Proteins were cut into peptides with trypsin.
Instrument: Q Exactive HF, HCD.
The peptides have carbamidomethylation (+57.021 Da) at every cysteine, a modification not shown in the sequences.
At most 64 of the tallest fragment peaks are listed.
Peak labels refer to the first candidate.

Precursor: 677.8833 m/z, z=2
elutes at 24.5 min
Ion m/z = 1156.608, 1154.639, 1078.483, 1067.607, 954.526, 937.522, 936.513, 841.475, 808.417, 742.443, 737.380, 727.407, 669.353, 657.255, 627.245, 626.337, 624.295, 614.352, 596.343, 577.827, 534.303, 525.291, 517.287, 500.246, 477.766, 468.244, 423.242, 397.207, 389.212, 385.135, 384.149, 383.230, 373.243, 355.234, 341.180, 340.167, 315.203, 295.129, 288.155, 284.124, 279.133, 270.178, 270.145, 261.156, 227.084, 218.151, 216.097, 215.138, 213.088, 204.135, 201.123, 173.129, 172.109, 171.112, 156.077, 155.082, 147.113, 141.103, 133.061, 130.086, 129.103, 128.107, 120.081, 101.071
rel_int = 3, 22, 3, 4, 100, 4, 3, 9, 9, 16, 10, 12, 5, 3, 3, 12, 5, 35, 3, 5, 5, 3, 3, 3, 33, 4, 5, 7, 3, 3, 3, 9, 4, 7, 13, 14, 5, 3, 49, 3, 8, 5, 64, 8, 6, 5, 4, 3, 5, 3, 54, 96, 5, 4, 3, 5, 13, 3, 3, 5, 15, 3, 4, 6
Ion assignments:
147.113,y(1) +K
218.151,y(2) +A
614.352,y(6)
742.443,y(7) +K
954.526,y(9) +PD
477.766,y(9)²⁺
1067.607,y(10) +I
534.303,y(10)²⁺
1154.639,y(11) +S
577.827,y(11)²⁺
201.123,b(2) +TV
288.155,b(3) +S
129.103,y(1)-H2O
130.086,y(1)-NH3
596.343,y(6)-H2O
936.513,y(9)-H2O
270.145,b(3)-H2O
383.230,b(4)-H2O
173.129,a(2)
155.082,internal PG
213.088,internal PD
284.124,internal PGE
341.180,internal PDK
397.207,internal PGEL
468.244,internal PGELA
624.295,internal PDKPGE
937.522,y(9)-H2O isotope
Putative IDs:
1. TVSIPDKPGELAK (99%)
Modified residues: none | Molecular formula: C60H103N15O20 | Calculated monoisotopic mass: 1353.7504 Da | Precursor mass error: +1.2 ppm | Share of listed intensity explained: 75% | Precursor neutral mass: 1353.752 Da | Specificity: one end was not made by the enzyme | Order not fixed by the main ion series: T1-V2, P5-D6, P8-L11